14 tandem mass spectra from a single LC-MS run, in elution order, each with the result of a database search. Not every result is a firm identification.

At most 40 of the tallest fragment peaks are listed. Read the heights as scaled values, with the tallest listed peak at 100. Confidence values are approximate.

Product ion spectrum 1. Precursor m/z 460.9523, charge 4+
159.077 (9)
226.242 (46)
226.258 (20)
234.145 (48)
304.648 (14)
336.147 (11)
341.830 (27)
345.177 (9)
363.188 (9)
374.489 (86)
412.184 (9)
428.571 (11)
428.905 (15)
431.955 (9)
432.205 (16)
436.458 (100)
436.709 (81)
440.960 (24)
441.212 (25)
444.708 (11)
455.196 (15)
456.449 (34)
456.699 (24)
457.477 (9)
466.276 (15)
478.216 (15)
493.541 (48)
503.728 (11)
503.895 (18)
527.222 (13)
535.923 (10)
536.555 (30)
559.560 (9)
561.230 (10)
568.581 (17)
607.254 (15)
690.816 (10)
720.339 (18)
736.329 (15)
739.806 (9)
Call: HYERPRS(+79.97)DLEDESK, probability 0.65; HY(+79.97)ERPRSDLEDESK, probability 0.30
Too few site-determining ions to place the modification firmly.
Fragment ions (best match): 234.145 = y2; 336.147 = b7^3; 345.177 = y3-18; 363.188 = y3; 374.489 = b8^3; 412.184 = b9^3; 436.458 = precursor-98^4; 436.709 = precursor-98^4+i; 455.196 = b10^3; 456.449 = precursor-18^4; 456.699 = precursor-17^4; 478.216 = y4; 493.541 = b11^3; 536.555 = b12^3; 561.230 = b8^2; 568.581 = y13^3; 607.254 = y5; 690.816 = b11-98^2; 720.339 = y6; 739.806 = b11^2

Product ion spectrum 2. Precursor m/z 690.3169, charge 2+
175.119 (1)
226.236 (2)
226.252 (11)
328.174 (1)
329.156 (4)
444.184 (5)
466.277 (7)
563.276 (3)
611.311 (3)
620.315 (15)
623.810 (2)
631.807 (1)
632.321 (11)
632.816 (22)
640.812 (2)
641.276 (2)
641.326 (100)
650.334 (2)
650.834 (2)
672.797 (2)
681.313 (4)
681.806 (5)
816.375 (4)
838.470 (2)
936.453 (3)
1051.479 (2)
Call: GRDDFRS(+79.97)PPPR, probability 0.90
Monoisotopic mass: 1378.6143 Da
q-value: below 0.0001
Residues whose order the peaks leave open: G1-D3, F5-S7
Fragment ions: 175.119 = y1; 329.156 = b3; 444.184 = b4; 466.277 = y4; 641.326 = precursor-98^2; 681.313 = precursor-18^2; 681.806 = precursor-17^2; 816.375 = b7-98; 838.470 = y7-98; 936.453 = y7; 1051.479 = y8

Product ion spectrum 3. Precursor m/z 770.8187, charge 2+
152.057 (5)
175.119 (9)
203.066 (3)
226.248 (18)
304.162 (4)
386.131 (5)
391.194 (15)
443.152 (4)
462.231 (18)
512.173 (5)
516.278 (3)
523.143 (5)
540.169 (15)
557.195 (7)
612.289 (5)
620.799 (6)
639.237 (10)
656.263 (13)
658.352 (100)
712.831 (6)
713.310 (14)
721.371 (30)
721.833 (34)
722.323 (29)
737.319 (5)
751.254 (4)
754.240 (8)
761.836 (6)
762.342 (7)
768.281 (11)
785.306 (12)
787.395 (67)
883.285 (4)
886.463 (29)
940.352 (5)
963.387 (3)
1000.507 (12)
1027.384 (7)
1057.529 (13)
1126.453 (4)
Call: SDS(+79.97)NGNVEPVASER, probability 0.95
Monoisotopic mass: 1539.6202 Da
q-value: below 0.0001
Source protein: Protein kinase superfamily protein (At4g24100, A0A1P8B4A5)
Residues whose order the peaks leave open: S1-D2, S3-N4, P9-V10
Fragment ions: 175.119 = y1; 203.066 = b2; 304.162 = y2; 386.131 = b4-98; 391.194 = y3; 443.152 = b5-98; 462.231 = y4; 557.195 = b6-98; 620.799 = y12-98^2; 656.263 = b7-98; 658.352 = y6; 721.833 = precursor-98^2; 754.240 = b7; 785.306 = b8-98; 787.395 = y7; 883.285 = b8; 886.463 = y8; 1000.507 = y9; 1057.529 = y10

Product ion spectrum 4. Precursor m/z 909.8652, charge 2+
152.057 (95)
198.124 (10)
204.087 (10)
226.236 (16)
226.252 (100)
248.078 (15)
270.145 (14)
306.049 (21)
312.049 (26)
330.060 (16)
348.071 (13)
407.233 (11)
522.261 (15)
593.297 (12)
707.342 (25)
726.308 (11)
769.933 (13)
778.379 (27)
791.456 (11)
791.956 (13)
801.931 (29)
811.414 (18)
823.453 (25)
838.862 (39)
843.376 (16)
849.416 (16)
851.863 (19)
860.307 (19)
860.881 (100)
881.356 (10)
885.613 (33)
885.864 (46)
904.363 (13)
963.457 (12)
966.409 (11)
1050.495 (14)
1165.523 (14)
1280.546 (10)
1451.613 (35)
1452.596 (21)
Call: TS(+79.97)VGGGDDSNAANADM(+15.99)IK, probability 0.55; T(+79.97)SVGGGDDSNAANADM(+15.99)IK, probability 0.45
Too few site-determining ions to place the modification firmly.
Fragment ions (best match): 270.145 = b3-98; 407.233 = y3; 522.261 = y4; 593.297 = y5; 707.342 = y6; 726.308 = y15^2; 778.379 = y7; 849.416 = y8; 860.881 = precursor-98^2; 963.457 = y9; 1050.495 = y10; 1165.523 = y11; 1280.546 = y12; 1451.613 = y15

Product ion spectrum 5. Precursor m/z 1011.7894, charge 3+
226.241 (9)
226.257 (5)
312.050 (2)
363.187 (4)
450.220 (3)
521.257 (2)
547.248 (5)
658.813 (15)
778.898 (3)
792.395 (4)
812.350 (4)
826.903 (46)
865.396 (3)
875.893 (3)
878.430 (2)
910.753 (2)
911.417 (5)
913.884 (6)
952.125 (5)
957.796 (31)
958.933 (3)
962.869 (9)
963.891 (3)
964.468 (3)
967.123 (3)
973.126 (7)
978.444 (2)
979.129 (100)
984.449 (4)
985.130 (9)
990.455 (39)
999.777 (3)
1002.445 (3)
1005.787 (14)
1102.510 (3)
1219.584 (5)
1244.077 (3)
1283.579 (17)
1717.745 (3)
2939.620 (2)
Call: SSESRPGPSTSSRPGLS(+79.97)PSSSIGSM(+15.99)ASSEK, probability 0.90
Monoisotopic mass: 3032.3394 Da
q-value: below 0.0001
Residues whose order the peaks leave open: S1-E3, S4-R5, P6-R13, P14-L16, P18-I22, G23-M25, S28-K30
Fragment ions: 363.187 = y3; 450.220 = y4; 521.257 = y5; 547.248 = b5; 658.813 = b13^2; 792.395 = b16^2; 812.350 = y8; 826.903 = b17-98^2; 875.893 = b17^2; 910.753 = y27^3; 958.933 = b19-18^2; 979.129 = precursor-98^3; 990.455 = precursor-64^3; 1002.445 = b20-18^2; 1005.787 = precursor-18^3; 1102.510 = b22-18^2; 1219.584 = y13-64; 1283.579 = y13; 1717.745 = y17

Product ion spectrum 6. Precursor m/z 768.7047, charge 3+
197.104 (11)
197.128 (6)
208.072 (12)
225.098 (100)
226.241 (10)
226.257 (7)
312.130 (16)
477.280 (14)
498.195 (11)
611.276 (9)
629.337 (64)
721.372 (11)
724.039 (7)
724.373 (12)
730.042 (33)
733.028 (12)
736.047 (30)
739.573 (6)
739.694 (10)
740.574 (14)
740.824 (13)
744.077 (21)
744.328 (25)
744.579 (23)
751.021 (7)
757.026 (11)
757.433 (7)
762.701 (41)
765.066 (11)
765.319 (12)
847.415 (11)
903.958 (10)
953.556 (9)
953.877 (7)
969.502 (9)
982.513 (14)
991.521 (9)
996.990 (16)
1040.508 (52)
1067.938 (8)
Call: SHSGELSGLSQTS(+79.97)PVKPGSVNR, probability 0.60; SHSGELSGLS(+79.97)QTSPVKPGSVNR, probability 0.10; SHSGELS(+79.97)GLSQTSPVKPGSVNR, probability 0.10; SHSGELSGLSQT(+79.97)SPVKPGSVNR, probability 0.10
Too few site-determining ions to place the modification firmly.
Fragment ions (best match): 197.104 = a2; 197.128 = internal-PV; 225.098 = b2; 312.130 = b3; 477.280 = y9^2; 498.195 = b5; 611.276 = b6; 629.337 = y6; 736.047 = precursor-98^3; 739.694 = y21^3; 757.433 = y7; 762.701 = precursor-18^3; 847.415 = y16^2; 903.958 = y17^2; 953.556 = y9; 991.521 = y20-98^2; 996.990 = y19^2; 1040.508 = y20^2

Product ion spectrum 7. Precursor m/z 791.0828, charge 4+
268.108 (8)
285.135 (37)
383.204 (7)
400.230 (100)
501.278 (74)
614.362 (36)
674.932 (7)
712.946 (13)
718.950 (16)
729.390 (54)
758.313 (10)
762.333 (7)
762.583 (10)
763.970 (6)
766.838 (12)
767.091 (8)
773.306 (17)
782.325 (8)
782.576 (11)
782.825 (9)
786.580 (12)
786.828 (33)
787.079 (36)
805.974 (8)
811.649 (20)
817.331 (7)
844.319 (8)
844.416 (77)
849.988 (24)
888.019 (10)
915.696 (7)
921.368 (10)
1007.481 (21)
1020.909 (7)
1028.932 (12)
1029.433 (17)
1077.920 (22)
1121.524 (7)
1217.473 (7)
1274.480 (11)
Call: FHSM(+15.99)EKPQFDHQNS(+79.97)SGSNYDDLTPQR, probability 0.30; FHSM(+15.99)EKPQFDHQNSS(+79.97)GSNYDDLTPQR, probability 0.25; FHS(+79.97)M(+15.99)EKPQFDHQNSSGSNYDDLTPQR, probability 0.20; FHSM(+15.99)EKPQFDHQNSSGS(+79.97)NYDDLTPQR, probability 0.10
Too few site-determining ions to place the modification firmly.
Fragment ions (best match): 285.135 = b2; 383.204 = y3-17; 400.230 = y3; 501.278 = y4; 614.362 = y5; 718.950 = b18^3; 729.390 = y6; 773.306 = b19^3; 786.580 = precursor-18^4; 786.828 = precursor-17^4; 787.079 = precursor-17^4+i; 811.649 = b20^3; 817.331 = y14^2; 844.416 = y7; 849.988 = b21^3; 921.368 = b23^3; 1007.481 = y8; 1020.909 = b17^2; 1028.932 = b18-98^2; 1029.433 = b18-98^2+i; 1077.920 = b18^2; 1121.524 = y9; 1274.480 = b21^2

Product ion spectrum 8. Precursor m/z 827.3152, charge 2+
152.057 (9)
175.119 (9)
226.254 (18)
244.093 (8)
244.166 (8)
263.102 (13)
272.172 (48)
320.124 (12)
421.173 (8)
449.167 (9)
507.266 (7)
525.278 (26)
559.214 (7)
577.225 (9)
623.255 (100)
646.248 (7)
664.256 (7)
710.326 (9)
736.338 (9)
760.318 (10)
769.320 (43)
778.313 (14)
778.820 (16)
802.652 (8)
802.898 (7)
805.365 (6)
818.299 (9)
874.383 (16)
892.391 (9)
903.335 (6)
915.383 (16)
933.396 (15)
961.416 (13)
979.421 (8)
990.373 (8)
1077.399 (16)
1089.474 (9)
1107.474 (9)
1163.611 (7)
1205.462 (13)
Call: FDGEGASSS(+79.97)IPSS(+79.97)PR, probability 0.95
Monoisotopic mass: 1652.6121 Da
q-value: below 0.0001
Source protein: Rop guanine nucleotide exchange factor 1 (ROPGEF1, Q93ZY2)
Residues whose order the peaks leave open: F1-D2, G5-A6, P11-S13
Fragment ions: 175.119 = y1; 244.093 = internal-GEG; 263.102 = b2; 272.172 = y2; 320.124 = b3; 421.173 = a4; 449.167 = b4; 525.278 = y5-98; 559.214 = b6-18; 577.225 = b6; 623.255 = y5; 646.248 = b7-18; 664.256 = b7; 736.338 = y6; 805.365 = y7-98; 892.391 = y8-98; 903.335 = y7; 933.396 = b10-98; 979.421 = y9-98; 990.373 = y8; 1077.399 = y9; 1107.474 = y11-98; 1205.462 = y11

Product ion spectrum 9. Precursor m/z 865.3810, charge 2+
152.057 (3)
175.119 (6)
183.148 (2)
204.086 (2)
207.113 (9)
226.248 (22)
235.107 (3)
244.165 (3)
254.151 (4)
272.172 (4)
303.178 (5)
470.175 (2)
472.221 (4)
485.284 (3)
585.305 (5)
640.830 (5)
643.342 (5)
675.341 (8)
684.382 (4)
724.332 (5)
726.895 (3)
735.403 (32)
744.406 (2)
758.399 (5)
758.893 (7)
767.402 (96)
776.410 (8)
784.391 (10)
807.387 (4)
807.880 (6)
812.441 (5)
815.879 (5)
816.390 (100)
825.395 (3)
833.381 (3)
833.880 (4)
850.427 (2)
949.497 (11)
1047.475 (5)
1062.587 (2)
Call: ALS(+79.97)M(+15.99)AIHQAQLS(+79.97)QR, probability 0.99
Monoisotopic mass: 1728.7420 Da
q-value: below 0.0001
Residues whose order the peaks leave open: A1-I6, H7-L11
Fragment ions: 175.119 = y1; 254.151 = b3-98; 303.178 = y2; 470.175 = y3; 472.221 = b5-98; 485.284 = y4-98; 585.305 = b6-98; 640.830 = y11-98^2; 684.382 = y6-98; 724.332 = y12-98^2; 812.441 = y7-98; 816.390 = precursor-98^2; 833.381 = precursor-64^2; 833.880 = precursor-64^2+i; 850.427 = b8-98; 949.497 = y8-98; 1047.475 = y8; 1062.587 = y9-98

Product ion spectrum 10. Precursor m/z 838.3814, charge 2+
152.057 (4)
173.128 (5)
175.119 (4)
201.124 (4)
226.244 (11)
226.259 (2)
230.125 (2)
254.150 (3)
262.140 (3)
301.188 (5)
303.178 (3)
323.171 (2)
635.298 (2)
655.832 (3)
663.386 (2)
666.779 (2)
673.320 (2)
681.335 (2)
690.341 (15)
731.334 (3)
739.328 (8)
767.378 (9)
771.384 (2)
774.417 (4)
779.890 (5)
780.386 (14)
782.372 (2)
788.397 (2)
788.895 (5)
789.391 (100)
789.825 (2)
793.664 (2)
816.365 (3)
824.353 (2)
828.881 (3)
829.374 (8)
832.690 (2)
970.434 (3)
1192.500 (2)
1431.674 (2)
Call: TPS(+79.97)RLAGMFSGTQDK, probability 0.95; T(+79.97)PSRLAGMFSGTQDK, probability 0.05
Too few site-determining ions to place the modification firmly.
Monoisotopic mass: 1674.7437 Da
Source protein: LIM domain-containing protein WLIM2a (WLIN2A, O04193)
Residues whose order the peaks leave open: T1-P2, R4-L5, G7-M8, F9-Q13, D14-K15
Fragment ions (best match): 262.140 = y2; 635.298 = b5; 655.832 = y12^2; 690.341 = y13-98^2; 739.328 = y13^2; 782.372 = y7; 789.391 = precursor-98^2; 829.374 = precursor-18^2; 970.434 = y9; 1431.674 = b14-98

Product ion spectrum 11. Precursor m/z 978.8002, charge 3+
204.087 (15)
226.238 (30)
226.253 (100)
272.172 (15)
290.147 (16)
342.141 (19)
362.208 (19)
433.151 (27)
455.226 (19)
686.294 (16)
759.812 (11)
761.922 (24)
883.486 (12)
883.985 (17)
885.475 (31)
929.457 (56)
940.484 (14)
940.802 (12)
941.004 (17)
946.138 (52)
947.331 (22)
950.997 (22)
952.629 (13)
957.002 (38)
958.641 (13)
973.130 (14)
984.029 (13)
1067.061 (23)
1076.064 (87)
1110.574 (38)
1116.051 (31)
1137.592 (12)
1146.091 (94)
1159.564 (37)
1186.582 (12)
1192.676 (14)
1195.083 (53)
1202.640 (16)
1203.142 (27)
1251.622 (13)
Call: ASNC(+57.02)IASPS(+79.97)SNGSVSSRPPLPPATTTAAR, probability 0.50; ASNC(+57.02)IAS(+79.97)PSSNGSVSSRPPLPPATTTAAR, probability 0.25; ASNC(+57.02)IASPSS(+79.97)NGSVSSRPPLPPATTTAAR, probability 0.10
Too few site-determining ions to place the modification firmly.
Fragment ions (best match): 433.151 = b4; 686.294 = b7-18; 761.922 = y15^2; 883.486 = y18^2; 883.985 = y18^2+i; 885.475 = y9; 946.138 = precursor-98^3; 973.130 = precursor-17^3; 984.029 = y20^2; 1067.061 = y22-98^2; 1110.574 = y23-98^2; 1116.051 = y22^2; 1146.091 = y24-98^2; 1159.564 = y23^2; 1186.582 = y24-17^2; 1192.676 = y12; 1195.083 = y24^2; 1202.640 = y25-98^2; 1203.142 = y25-98^2+i; 1251.622 = y25^2

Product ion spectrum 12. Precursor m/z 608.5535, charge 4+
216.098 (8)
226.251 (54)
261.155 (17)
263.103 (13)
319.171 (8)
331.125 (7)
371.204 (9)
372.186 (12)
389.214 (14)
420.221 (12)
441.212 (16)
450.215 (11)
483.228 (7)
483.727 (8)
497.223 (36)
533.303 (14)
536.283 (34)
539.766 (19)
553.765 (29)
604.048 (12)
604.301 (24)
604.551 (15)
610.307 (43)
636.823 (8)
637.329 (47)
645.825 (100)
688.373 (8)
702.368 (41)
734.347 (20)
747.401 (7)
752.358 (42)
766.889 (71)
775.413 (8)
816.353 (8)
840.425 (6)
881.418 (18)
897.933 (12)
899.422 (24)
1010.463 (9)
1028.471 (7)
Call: TNDGKPENHILAIEFDTFQNK, probability 0.99
Monoisotopic mass: 2430.1816 Da
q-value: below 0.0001
Residues whose order the peaks leave open: T1-N2, G4-H9, N20-K21
Fragment ions: 216.098 = b2; 261.155 = y2; 263.103 = internal-FD; 319.171 = y5^2; 331.125 = b3; 371.204 = y3-18; 372.186 = y3-17; 389.214 = y3; 441.212 = y7-18^2; 450.215 = y7^2; 497.223 = b9^2; 536.283 = y4; 553.765 = b10^2; 604.048 = precursor-18^4; 604.301 = precursor-17^4; 604.551 = precursor-17^4+i; 610.307 = b11^2; 636.823 = b12-18^2; 637.329 = y5; 645.825 = b12^2; 702.368 = b13^2; 734.347 = y6-18; 752.358 = y6; 766.889 = b14^2; 840.425 = b15^2; 881.418 = y7-18; 897.933 = b16^2; 899.422 = y7; 1010.463 = y8-18; 1028.471 = y8

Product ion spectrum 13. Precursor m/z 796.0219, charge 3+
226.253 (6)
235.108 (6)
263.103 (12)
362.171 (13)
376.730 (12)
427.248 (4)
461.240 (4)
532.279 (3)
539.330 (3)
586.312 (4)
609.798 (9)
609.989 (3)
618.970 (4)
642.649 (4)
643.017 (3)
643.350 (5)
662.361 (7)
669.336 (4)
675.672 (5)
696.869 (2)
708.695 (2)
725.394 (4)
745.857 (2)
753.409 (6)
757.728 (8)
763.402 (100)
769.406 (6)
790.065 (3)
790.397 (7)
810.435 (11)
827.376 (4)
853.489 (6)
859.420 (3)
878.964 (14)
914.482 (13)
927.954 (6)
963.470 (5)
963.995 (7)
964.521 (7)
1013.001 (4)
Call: NDDIM(+15.99)NNSFTPST(+79.97)PPLSAVNR, probability 0.40; NDDIM(+15.99)NNSFTPS(+79.97)TPPLSAVNR, probability 0.15; something else, probability 0.45
Too few site-determining ions to place the modification firmly.
Fragment ions (best match): 427.248 = y8^2; 609.798 = y11^2; 853.489 = y8

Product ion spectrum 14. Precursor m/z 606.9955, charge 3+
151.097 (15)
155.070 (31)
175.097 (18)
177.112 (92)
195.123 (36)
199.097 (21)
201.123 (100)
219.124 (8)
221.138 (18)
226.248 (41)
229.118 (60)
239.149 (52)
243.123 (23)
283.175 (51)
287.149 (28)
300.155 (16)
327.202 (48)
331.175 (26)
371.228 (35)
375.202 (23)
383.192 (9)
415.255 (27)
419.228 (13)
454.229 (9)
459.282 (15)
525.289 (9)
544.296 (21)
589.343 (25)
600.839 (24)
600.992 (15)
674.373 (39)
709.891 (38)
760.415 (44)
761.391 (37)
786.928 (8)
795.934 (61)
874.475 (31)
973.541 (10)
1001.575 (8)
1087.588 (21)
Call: DLATAFLNVLGNEKASR, probability 0.99
Monoisotopic mass: 1817.9636 Da
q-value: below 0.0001
Residues whose order the peaks leave open: D1-L2, G11-R17
Fragment ions: 201.123 = a2; 229.118 = b2; 300.155 = b3; 327.202 = internal-LNV; 375.202 = internal-FLN; 383.192 = b4-18; 454.229 = b5-18; 544.296 = y10^2; 600.839 = y11^2; 600.992 = precursor-18^3; 674.373 = y12^2; 709.891 = y13^2; 760.415 = y14^2; 761.391 = y7; 786.928 = y15-18^2; 795.934 = y15^2; 874.475 = y8; 973.541 = y9; 1087.588 = y10

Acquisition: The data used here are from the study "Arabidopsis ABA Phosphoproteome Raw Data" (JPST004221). The sample was prepared from Arabidopsis thaliana. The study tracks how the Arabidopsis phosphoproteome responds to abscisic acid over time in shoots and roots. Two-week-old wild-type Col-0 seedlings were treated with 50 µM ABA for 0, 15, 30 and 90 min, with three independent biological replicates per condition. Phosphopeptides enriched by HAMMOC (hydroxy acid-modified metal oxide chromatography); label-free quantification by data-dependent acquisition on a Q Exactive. Sample details: strain: Col-0; genotype: wild type; material: shoot; treatment: abscisic acid (ABA); dose: 50 µM; time: 90 min; extract: phosphopeptide enrichment (HAMMOC). The digestion used trypsin. Note that the data were acquired on Q Exactive with HCD fragmentation.